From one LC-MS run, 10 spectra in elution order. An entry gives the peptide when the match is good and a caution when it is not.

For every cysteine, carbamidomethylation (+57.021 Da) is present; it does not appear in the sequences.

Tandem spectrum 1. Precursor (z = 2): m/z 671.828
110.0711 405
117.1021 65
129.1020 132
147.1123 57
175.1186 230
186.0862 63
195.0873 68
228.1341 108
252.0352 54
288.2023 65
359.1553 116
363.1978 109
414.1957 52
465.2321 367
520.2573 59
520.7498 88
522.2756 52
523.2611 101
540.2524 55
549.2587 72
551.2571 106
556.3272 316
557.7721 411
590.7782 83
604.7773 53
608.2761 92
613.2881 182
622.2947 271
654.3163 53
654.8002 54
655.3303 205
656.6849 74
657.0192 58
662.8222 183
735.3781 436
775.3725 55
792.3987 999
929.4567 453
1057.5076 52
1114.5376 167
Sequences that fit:
1) VQ[Deamidated]GQHGPFQSTR, firm, 99%
Mods: deamidation on Q2; Share of listed intensity explained: 76%; Bond coverage: 8 of 11; Residues whose order the peaks leave open: P7-Q9, S10-T11
Annotation: 175.1186 is y1; 363.1978 is y3; 735.3781 is y6; 792.3987 is y7; 929.4567 is y8; 465.2321 is y8^2; 1057.5076 is y9; 1114.5376 is y10; 557.7721 is y10^2; 622.2947 is y11^2; 414.1957 is b4; 551.2571 is b5; 608.2761 is b6; 775.3725 is y7-17; 520.2573 is y9-18^2; 520.7498 is y9-17^2; 549.2587 is y10-17^2; 613.2881 is y11-18^2; 523.2611 is a5; 662.8222 is parent-18^2; 186.0862 is int(GQ); 195.0873 is int(HG); 110.0711 is H immonium

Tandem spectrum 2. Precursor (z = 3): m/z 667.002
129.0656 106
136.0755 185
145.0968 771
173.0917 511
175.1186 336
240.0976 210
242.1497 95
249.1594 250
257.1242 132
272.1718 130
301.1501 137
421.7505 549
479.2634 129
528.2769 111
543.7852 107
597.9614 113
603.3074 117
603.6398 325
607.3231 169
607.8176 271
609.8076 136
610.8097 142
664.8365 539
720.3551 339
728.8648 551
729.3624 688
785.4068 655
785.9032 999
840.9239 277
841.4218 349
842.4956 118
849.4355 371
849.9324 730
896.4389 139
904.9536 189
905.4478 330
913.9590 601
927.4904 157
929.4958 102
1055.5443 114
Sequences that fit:
1) TAQQ[Deamidated]LQNQQ[Deamidated]DNRGNIIR, speculative, 35%
2) TAQQ[Deamidated]LQN[Deamidated]QQDNRGNIIR, speculative, 20%
3) TAQQLQ[Deamidated]NQQ[Deamidated]DNRGNIIR, speculative, 15%
4) TAQQLQ[Deamidated]N[Deamidated]QQDNRGNIIR, speculative, 10%
The site of the modification is ambiguous.
Annotation (first sequence): 175.1186 is y1; 842.4956 is y7; 421.7505 is y7^2; 479.2634 is y8^2; 543.7852 is y9^2; 607.8176 is y10^2; 664.8365 is y11^2; 728.8648 is y12^2; 785.4068 is y13^2; 849.9324 is y14^2; 913.9590 is y15^2; 173.0917 is b2; 301.1501 is b3; 720.3551 is y12-17^2; 840.9239 is y14-18^2; 841.4218 is y14-17^2; 904.9536 is y15-18^2; 905.4478 is y15-17^2; 145.0968 is a2; 242.1497 is int(LQ); 729.3624 is y12^2 iso1; 785.9032 is y13^2 iso1

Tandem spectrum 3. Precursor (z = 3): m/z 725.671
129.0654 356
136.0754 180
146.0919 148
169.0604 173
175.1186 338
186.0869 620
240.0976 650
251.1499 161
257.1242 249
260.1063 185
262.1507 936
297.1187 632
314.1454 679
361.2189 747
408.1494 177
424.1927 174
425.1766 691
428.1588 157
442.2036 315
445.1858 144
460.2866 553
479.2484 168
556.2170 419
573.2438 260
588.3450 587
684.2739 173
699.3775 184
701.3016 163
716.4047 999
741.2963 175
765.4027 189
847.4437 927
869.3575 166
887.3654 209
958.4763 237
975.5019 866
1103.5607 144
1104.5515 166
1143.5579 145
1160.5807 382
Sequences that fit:
1) QQGQMQGQ[Deamidated]QGQQMQQVVSR, fair, 75%
2) QQGQMQ[Deamidated]GQQGQQMQQVVSR, speculative, 10%
3) QQGQMQGQQ[Deamidated]GQQMQQVVSR, speculative, 10%
The site of the modification is ambiguous.
Annotation (first sequence): 175.1186 is y1; 262.1507 is y2; 361.2189 is y3; 460.2866 is y4; 588.3450 is y5; 716.4047 is y6; 847.4437 is y7; 975.5019 is y8; 1103.5607 is y9; 1160.5807 is y10; 257.1242 is b2; 314.1454 is b3; 442.2036 is b4; 573.2438 is b5; 701.3016 is b6; 887.3654 is b8; 699.3775 is y6-17; 958.4763 is y8-17; 479.2484 is y8-18^2; 1143.5579 is y10-17; 240.0976 is b2-17; 297.1187 is b3-17; 424.1927 is b4-18; 425.1766 is b4-17; 556.2170 is b5-17; 684.2739 is b6-17; 741.2963 is b7-17; 869.3575 is b8-18; 186.0869 is int(QG); 260.1063 is int(QM); 445.1858 is int(QGQM)

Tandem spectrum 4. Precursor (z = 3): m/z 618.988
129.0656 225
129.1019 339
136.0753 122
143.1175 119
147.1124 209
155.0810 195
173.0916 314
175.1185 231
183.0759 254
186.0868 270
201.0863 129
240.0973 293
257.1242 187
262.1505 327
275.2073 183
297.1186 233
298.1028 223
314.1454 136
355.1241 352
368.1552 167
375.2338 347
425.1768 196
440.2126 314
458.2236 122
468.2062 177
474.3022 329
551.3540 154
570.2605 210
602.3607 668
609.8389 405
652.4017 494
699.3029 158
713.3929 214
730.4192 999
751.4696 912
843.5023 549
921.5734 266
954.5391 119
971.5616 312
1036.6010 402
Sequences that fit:
1) QQQGQQGQQLQQVISR via the M+1 peak, tentative, 45%
2) QQQGQQ[Deamidated]GQQLQQVISR, speculative, 30%
3) QQQGQ[Deamidated]QGQQLQQVISR, speculative, 5%
Annotation (first sequence): 175.1185 is y1; 262.1505 is y2; 375.2338 is y3; 474.3022 is y4; 602.3607 is y5; 730.4192 is y6; 843.5023 is y7; 971.5616 is y8; 257.1242 is b2; 570.2605 is b5; 713.3929 is y6-17; 954.5391 is y8-17; 240.0973 is b2-17; 368.1552 is b3-17; 425.1768 is b4-17; 186.0868 is int(QG); 314.1454 is int(QQG)

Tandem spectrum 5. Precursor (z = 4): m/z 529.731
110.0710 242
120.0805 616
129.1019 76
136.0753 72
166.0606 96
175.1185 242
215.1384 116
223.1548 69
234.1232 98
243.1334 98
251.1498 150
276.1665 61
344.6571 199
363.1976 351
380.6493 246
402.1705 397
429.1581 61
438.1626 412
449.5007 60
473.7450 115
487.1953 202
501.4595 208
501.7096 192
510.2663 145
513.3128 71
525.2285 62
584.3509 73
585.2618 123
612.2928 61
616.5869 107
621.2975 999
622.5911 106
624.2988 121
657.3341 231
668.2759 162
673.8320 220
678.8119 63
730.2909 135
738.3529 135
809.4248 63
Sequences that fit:
1) LHENIDDPERSDFFSTR plus a calcium ion in place of two protons (+37.947 Da), site not determined, good, 85%
2) IHENIDDPERSDFFSTR + a calcium ion in place of two protons (+37.947 Da) (site open), speculative, 5%
I/L variants: identical fragment masses.
Annotation (first sequence): 175.1185 is y1; 276.1665 is y2; 363.1976 is y3; 510.2663 is y4; 657.3341 is y5; 621.2975 is y10^2; 678.8119 is y11^2; 622.5911 is y15^3; 668.2759 is y16^3; 501.4595 is y16^4; 251.1498 is b2; 380.6493 is b6^2; 438.1626 is b7^2; 730.2909 is b12^2; 487.1953 is b12^3; 612.2928 is y10-18^2; 429.1581 is b7-18^2; 223.1548 is a2; 525.2285 is parent-18^4; 585.2618 is int(PERSD); 110.0710 is H immonium; 120.0805 is F immonium; 501.7096 is y16^4 iso1

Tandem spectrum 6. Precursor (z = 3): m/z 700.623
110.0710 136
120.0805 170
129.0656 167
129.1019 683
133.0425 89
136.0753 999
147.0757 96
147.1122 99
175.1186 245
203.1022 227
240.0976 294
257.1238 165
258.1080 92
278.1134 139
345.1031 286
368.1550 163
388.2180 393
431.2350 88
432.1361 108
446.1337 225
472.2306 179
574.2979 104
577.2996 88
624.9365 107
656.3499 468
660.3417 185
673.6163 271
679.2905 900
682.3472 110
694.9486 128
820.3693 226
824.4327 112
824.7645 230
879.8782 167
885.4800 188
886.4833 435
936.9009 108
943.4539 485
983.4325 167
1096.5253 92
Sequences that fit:
1) YNM[Oxidation]NANEILYCTQGQAR plus a calcium ion in place of two protons (+37.947 Da), site not determined, tentative, 40%
Annotation: 175.1186 is y1; 431.2350 is y4; 660.3417 is y6; 820.3693 is y7; 983.4325 is y8; 1096.5253 is y9; 278.1134 is b2; 679.2905 is parent-64^3; 694.9486 is parent-17^3; 257.1238 is int(GQA); 133.0425 is C(cam) immonium; 136.0753 is Y immonium

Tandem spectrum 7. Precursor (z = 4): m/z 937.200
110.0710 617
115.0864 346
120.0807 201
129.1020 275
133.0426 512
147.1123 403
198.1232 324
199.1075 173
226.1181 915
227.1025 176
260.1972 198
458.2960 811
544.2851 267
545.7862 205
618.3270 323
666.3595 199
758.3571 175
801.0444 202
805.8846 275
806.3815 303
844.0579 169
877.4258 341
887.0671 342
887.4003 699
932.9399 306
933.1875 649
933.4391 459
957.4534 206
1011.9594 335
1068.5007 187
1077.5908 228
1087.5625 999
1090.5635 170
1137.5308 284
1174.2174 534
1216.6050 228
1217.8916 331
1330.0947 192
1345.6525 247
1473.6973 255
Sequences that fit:
1) SQ[Deamidated]GPQQRPPLLQQCCNELHQEEPLCVCPTLK, tentative, 45%
2) SQGPQ[Deamidated]QRPPLLQQCCNELHQEEPLCVCPTLK, speculative, 20%
3) SQGPQQ[Deamidated]RPPLLQQCCNELHQEEPLCVCPTLK, speculative, 20%
The site of the modification is ambiguous.
Annotation (first sequence): 147.1123 is y1; 260.1972 is y2; 458.2960 is y4; 618.3270 is y5; 877.4258 is y7; 1087.5625 is y9; 544.2851 is y9^2; 1216.6050 is y10; 1345.6525 is y11; 1473.6973 is y12; 805.8846 is y13^2; 1090.5635 is b10; 545.7862 is b10^2; 666.3595 is b12^2; 1011.9594 is b17^2; 1068.5007 is b18^2; 758.3571 is b19^3; 801.0444 is b20^3; 844.0579 is b21^3; 1330.0947 is b22^2; 887.0671 is b22^3; 129.1020 is y1-18; 932.9399 is parent-17^4; 198.1232 is int(PQ-28); 199.1075 is int(PT); 226.1181 is int(PQ); 227.1025 is int(EP); 110.0710 is H immonium; 133.0426 is C(cam) immonium; 806.3815 is y13^2 iso1; 887.4003 is b22^3 iso1; 933.1875 is parent-17^4 iso1; 933.4391 is parent-17^4 iso2

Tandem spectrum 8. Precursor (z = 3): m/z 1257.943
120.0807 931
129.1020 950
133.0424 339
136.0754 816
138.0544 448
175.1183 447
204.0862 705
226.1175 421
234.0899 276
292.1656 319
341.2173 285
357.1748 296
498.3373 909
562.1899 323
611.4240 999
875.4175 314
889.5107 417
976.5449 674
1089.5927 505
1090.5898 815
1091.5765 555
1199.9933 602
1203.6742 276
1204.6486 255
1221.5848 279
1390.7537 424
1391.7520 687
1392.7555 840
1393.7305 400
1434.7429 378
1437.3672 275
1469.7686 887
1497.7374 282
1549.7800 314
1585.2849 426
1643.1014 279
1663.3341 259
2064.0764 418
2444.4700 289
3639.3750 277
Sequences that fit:
1) CTDNLDDPSNADVYKPQ[Deamidated]LGYISTLNSYDLPILR, speculative, 35%
2) CTDNLDDPSNADVYKPQLGYISTLNSYDLPILR via the M+1 peak, speculative, 25%
3) CTDNLDDPSN[Deamidated]ADVYKPQLGYISTLNSYDLPILR, speculative, 20%
4) CTDNLDDPSNADVYKPQLGYISTLN[Deamidated]SYDLPILR, speculative, 5%
Annotation (first sequence): 175.1183 is y1; 498.3373 is y4; 611.4240 is y5; 889.5107 is y7; 976.5449 is y8; 1090.5898 is y9; 1203.6742 is y10; 1391.7520 is y12; 2064.0764 is y18; 1469.7686 is y26^2; 133.0424 is a1; 234.0899 is a2; 292.1656 is int(YK); 136.0754 is Y immonium; 1392.7555 is y12 iso1

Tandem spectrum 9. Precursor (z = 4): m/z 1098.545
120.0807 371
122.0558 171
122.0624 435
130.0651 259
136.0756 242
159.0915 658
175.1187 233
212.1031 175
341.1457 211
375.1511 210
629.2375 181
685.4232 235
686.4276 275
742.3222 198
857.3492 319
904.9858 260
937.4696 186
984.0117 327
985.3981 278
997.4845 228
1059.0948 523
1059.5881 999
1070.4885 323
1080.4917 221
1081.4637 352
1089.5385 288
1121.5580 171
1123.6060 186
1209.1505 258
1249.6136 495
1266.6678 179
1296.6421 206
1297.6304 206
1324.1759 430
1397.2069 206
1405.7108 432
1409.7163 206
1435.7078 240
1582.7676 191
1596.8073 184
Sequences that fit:
1) TGDTIATHPGVAQWFYNDGNQ[Deamidated]PLVIVSVLDLASHQNQLDR, speculative, 15%
2) TGDTIATHPGVAQWFYNDGN[Deamidated]QPLVIVSVLDLASHQNQLDR, speculative, 10%
The site of the modification is ambiguous.
Annotation (first sequence): 175.1187 is y1; 997.4845 is y8; 1296.6421 is y11; 1409.7163 is y12; 1059.0948 is y19^2; 1123.6060 is y20^2; 1209.1505 is y22^2; 1266.6678 is y23^2; 375.1511 is b4; 1121.5580 is b12; 1249.6136 is b13; 1435.7078 is b14; 1582.7676 is b15; 1596.8073 is b30-18^2; 341.1457 is int(NQ[Deamidated]P); 120.0807 is F immonium; 136.0756 is Y immonium; 159.0915 is W immonium; 1059.5881 is y19^2 iso1

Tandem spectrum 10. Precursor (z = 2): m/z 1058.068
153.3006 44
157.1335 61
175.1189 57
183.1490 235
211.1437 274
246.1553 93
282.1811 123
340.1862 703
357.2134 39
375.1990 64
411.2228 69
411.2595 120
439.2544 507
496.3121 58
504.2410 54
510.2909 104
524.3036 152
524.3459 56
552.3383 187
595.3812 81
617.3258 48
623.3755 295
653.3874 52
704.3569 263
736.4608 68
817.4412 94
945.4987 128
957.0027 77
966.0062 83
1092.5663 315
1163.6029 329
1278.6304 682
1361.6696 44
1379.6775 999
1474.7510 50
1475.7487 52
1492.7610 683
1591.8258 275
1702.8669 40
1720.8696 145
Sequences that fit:
1) ALPLEVITN[Deamidated]AFQISLEEAR, tentative, 50%
2) ALPLEVLTN[Deamidated]AFQISLEEAR, tentative, 50%
I/L variants: identical fragment masses.
Annotation (first sequence): 175.1189 is y1; 246.1553 is y2; 375.1990 is y3; 504.2410 is y4; 617.3258 is y5; 704.3569 is y6; 817.4412 is y7; 945.4987 is y8; 1092.5663 is y9; 1163.6029 is y10; 1278.6304 is y11; 1379.6775 is y12; 1492.7610 is y13; 1591.8258 is y14; 1720.8696 is y15; 966.0062 is y17^2; 282.1811 is b3; 524.3036 is b5; 623.3755 is b6; 736.4608 is b7; 1361.6696 is y12-18; 1474.7510 is y13-18; 1475.7487 is y13-17; 1702.8669 is y15-18; 957.0027 is y17-18^2; 157.1335 is a2; 496.3121 is a5; 595.3812 is a6; 183.1490 is int(LP-28); 211.1437 is int(LP); 340.1862 is int(PLE); 439.2544 is int(PLEV); 552.3383 is int(PLEVI); 653.3874 is int(PLEVIT)

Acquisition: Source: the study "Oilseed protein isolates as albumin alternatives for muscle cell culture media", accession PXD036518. Alkaline extraction (pH 12.5), acid precipitation (pH 4.5), resolubilization at pH 7.2, 3 kDa ultrafiltration; DTT/IAA, S-trap trypsin digestion; nanoLC C18 100-min gradient, Orbitrap Exploris 480 DDA. Recorded for this sample: organism: Brassica napus; material: rapeseed protein isolate; extract: alkaline extraction, acid precipitation, soluble at pH 7.2, ultrafiltration 3 kDa. The protease used was trypsin. Instrument used: Orbitrap Exploris 480. Fragmentation used: HCD.